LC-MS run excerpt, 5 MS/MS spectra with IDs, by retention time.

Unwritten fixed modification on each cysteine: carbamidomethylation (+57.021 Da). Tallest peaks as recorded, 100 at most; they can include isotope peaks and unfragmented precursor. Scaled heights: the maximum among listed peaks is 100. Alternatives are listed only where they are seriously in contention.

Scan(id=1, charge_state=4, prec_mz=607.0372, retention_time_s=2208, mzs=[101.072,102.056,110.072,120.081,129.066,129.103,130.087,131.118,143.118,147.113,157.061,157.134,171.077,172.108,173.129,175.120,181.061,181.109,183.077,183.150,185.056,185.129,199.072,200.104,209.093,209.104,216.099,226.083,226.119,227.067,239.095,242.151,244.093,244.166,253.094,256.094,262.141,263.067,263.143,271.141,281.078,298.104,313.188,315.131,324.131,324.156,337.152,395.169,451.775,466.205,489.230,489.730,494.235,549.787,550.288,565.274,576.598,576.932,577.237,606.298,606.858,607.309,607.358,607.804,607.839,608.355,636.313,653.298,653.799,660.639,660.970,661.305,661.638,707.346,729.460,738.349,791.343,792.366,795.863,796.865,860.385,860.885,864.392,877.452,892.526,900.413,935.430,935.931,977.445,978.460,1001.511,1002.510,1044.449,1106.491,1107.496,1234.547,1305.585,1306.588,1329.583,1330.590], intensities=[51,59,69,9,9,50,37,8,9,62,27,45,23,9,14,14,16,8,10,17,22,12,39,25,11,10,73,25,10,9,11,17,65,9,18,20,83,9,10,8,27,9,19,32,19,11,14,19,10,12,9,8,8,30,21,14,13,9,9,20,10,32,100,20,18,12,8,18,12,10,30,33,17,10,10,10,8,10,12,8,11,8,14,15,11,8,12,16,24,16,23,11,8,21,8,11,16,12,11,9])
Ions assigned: 101.072 is Imm-Q; 102.056 is Imm-E; 110.072 is Imm-H; 129.103 is y1-H2O; 130.087 is y1-NH3; 147.113 is y1; 216.099 is a2; 226.083 is b2-H2O; 227.067 is b2-NH3; 242.151 is internal-AVA; 244.093 is b2; 262.141 is y2; 263.143 is y2 isotope; 271.141 is internal-QAA; 298.104 is b3-NH3; 313.188 is internal-AIQ; 315.131 is b3; 324.131 is internal-AHD; 395.169 is internal-AAHD; 489.230 is y8++; 489.730 is y8++ isotope; 576.598 is y15+++; 576.932 is y15+++ isotope; 653.298 is y11++; 653.799 is y11++ isotope; 738.349 is y13++; 792.366 is y6; 795.863 is y14++; 864.392 is y15++; 935.430 is y17++; 935.931 is y17++ isotope; 977.445 is y8; 1106.491 is y9; 1107.496 is y9 isotope; 1234.547 is y10; 1305.585 is y11; 1306.588 is y11 isotope
Matches:
* NEAIQAAHDAVAQEGQCRVDDK | 99%
Elemental formula: C97H157N33O38S | Backbone bonds with an ion: 13 of 21 | Organism: Equus caballus | Measured neutral mass: 2424.120 Da

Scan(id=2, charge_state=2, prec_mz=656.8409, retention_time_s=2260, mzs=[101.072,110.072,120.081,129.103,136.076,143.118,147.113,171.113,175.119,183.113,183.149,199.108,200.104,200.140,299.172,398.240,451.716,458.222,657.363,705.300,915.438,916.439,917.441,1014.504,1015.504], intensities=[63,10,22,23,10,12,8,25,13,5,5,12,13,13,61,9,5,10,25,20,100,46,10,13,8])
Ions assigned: 101.072 is Imm-Q; 143.118 is a2; 171.113 is b2; 175.119 is y1; 200.104 is internal-AQ; 299.172 is b3; 398.240 is b4; 458.222 is y8++; 705.300 is y6; 915.438 is y8; 916.439 is y8 isotope; 917.441 is y8 2nd isotope; 1014.504 is y9; 1015.504 is y9 isotope
Matches:
* VAQVPLGPECSR | 90%
Elemental formula: C55H93N17O18S | Backbone bonds with an ion: 5 of 11 | Organism: Equus caballus | Measured neutral mass: 1311.667 Da

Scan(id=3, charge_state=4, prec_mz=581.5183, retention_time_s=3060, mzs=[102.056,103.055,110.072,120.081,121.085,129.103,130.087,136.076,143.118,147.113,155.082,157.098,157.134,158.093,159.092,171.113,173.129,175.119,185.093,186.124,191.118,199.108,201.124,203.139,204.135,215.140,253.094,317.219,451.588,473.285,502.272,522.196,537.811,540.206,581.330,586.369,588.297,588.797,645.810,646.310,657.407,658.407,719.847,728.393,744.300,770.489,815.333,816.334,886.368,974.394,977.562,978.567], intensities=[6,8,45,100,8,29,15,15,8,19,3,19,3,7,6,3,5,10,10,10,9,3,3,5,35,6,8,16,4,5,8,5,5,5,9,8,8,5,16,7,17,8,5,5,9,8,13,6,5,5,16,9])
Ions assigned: 102.056 is Imm-E; 110.072 is Imm-H; 120.081 is Imm-F; 121.085 is Imm-F isotope; 129.103 is y1-H2O; 130.087 is y1-NH3; 143.118 is internal-LG-CO; 147.113 is y1; 171.113 is internal-LG; 186.124 is y2-H2O; 204.135 is y2; 253.094 is internal-HD; 317.219 is y3; 502.272 is y9++; 522.196 is b5-H2O; 540.206 is b5; 588.297 is y11++; 588.797 is y11++ isotope; 645.810 is y12++; 646.310 is y12++ isotope; 744.300 is b7; 815.333 is b8; 816.334 is b8 isotope; 886.368 is b9
Matches:
* TGEHDFGAAFDGDGDRNMILGK | 90%
Elemental formula: C98H147N29O35S | Backbone bonds with an ion: 10 of 21 | Organism: Equus caballus | Measured neutral mass: 2322.044 Da

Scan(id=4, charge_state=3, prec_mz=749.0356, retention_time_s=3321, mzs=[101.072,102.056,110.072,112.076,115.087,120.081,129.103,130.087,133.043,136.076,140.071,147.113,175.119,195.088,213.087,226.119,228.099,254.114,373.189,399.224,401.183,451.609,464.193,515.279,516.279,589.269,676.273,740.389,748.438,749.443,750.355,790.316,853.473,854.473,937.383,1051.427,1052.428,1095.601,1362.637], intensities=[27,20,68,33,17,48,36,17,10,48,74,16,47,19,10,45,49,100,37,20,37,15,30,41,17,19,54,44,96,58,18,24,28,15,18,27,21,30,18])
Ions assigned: 101.072 is Imm-Q; 102.056 is Imm-E; 120.081 is Imm-F; 133.043 is Imm-C(cam); 175.119 is y1; 464.193 is y3; 515.279 is b4; 516.279 is b4 isotope; 676.273 is y5; 740.389 is b6; 790.316 is y6; 853.473 is b7; 854.473 is b7 isotope; 937.383 is y7; 1051.427 is y8; 1052.428 is y8 isotope; 1095.601 is b9
Matches:
* RVMQPQILEVNFNPDCER | 99%
Elemental formula: C95H153N29O30S2 | Backbone bonds with an ion: 10 of 17 | Organism: Equus caballus | Measured neutral mass: 2244.085 Da

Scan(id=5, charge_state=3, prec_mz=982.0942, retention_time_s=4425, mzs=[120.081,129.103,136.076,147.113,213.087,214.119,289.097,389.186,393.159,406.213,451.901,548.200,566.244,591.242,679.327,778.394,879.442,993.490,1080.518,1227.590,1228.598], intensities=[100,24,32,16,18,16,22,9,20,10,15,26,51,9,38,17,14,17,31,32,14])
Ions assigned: 120.081 is Imm-F; 129.103 is y1-H2O; 136.076 is Imm-Y; 147.113 is y1; 213.087 is internal-PD; 214.119 is internal-NV; 289.097 is internal-CQ; 389.186 is y3-NH3; 406.213 is y3; 548.200 is internal-PDGYD; 566.244 is y4; 591.242 is b6; 679.327 is y5; 778.394 is y6; 879.442 is y7; 993.490 is y8; 1080.518 is y9; 1227.590 is y10; 1228.598 is y10 isotope
Matches:
* ASPDGYDCYFDNVGGVFSNTVICQMK | 90%
Elemental formula: C127H186N32O43S3 | Backbone bonds with an ion: 10 of 25 | Organism: Equus caballus | Measured neutral mass: 2943.261 Da

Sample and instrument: Sampled organism(s): Equus caballus. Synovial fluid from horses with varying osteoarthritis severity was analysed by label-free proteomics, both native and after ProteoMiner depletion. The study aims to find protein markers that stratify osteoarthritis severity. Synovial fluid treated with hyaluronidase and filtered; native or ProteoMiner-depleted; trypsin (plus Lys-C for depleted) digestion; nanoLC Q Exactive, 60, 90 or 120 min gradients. The sample: material: synovial fluid; extract: ProteoMiner depleted. Peptides were generated by digestion with trypsin. Acquisition instrument: Q Exactive.